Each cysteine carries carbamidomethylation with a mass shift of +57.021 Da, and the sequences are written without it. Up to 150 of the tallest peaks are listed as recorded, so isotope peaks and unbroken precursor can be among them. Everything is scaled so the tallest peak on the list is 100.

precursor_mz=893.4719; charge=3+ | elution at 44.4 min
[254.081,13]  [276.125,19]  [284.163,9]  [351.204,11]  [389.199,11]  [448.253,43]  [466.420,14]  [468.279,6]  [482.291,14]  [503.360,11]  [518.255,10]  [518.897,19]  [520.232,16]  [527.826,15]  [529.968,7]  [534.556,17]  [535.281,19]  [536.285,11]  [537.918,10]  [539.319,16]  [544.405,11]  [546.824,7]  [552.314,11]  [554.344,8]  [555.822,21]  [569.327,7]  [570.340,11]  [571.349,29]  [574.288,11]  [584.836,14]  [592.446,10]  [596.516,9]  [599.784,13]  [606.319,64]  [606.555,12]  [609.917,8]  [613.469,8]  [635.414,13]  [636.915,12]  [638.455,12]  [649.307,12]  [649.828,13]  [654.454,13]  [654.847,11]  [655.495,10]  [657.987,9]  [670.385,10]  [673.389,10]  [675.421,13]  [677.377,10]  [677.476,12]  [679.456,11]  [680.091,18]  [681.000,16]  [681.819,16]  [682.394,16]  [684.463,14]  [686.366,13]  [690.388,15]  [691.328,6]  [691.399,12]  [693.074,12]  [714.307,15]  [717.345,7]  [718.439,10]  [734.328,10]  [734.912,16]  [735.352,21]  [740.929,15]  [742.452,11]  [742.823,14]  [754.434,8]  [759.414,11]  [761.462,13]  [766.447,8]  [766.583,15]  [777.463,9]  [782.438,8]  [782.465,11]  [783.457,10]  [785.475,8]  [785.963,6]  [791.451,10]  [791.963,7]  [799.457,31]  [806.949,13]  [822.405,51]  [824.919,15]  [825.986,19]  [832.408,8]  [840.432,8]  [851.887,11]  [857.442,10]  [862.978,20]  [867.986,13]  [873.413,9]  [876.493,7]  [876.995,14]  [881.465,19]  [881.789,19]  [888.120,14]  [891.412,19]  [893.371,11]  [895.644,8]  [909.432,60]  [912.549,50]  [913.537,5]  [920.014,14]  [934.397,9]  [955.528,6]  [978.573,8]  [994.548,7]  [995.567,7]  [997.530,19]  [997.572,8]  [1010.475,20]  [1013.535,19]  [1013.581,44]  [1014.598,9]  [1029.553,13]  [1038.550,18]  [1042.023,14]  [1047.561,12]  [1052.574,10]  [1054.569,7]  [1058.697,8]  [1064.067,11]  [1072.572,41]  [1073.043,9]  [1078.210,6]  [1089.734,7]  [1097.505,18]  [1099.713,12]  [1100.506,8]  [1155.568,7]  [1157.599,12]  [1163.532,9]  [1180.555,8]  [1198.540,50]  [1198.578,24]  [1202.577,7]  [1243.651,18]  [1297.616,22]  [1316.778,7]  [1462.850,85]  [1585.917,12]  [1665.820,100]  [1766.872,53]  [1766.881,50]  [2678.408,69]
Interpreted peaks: y17 = 1665.820 | b14-H2O = 1462.850 | parent = 2678.408 | y6 = 606.319 | y9 = 909.432 | y18 = 1766.872 | y8 = 822.405 | b8 = 912.549 | y12 = 1198.540 | b9 = 1013.581 | y4 = 448.253 | b21++ = 1072.572 | b7 = 799.457 | y13 = 1297.616 | y7 = 735.352 | b10++ = 555.822 | y10 = 1010.475 | y5 = 535.281 | y9-H2O = 891.412 | y21-H2O++ = 1038.550 | y11 = 1097.505 | b25-H2O++ = 1243.651 | b13-H2O++ = 682.394 | b14++ = 740.929 | y17-NH3++ = 824.919 | b17-NH3++ = 876.995 | b18-H2O++ = 920.014 | y12++ = 599.784 | b6 = 686.366 | y13++ = 649.307 | y21++ = 1047.561 | b23-H2O++ = 1157.599 | b15-H2O++ = 782.465 | b21-NH3++ = 1064.067 | y5 iso1 = 536.285 | b15++ = 791.451 | y5-NH3 = 518.255 | b5-H2O++ = 284.163 | y12-H2O = 1180.555 | b7-NH3 = 782.438 | b10-H2O++ = 546.824 | internal PGLTVT = 569.327 | y7-H2O = 717.345 | b17-H2O++ = 876.493 | b9-H2O = 995.567 | y14-NH3++ = 691.328 | internal PGLTV = 468.279
Ranking:
  DIKDLTILTPGLTVTSTSSEASTTAR [high]
Molecular formula: C113H196N30O44 | Precursor mass error: -3.1 ppm | Cleavages seen: 16 of 25 | Organism: Caulobacter vibrioides | Precursor neutral mass: 2677.394 Da

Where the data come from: Sample origin: Caulobacter vibrioides NA1000. Recorded for this sample: strain: NA1000; medium: PYE. Proteolysis was carried out with trypsin. Measured on timsTOF Pro.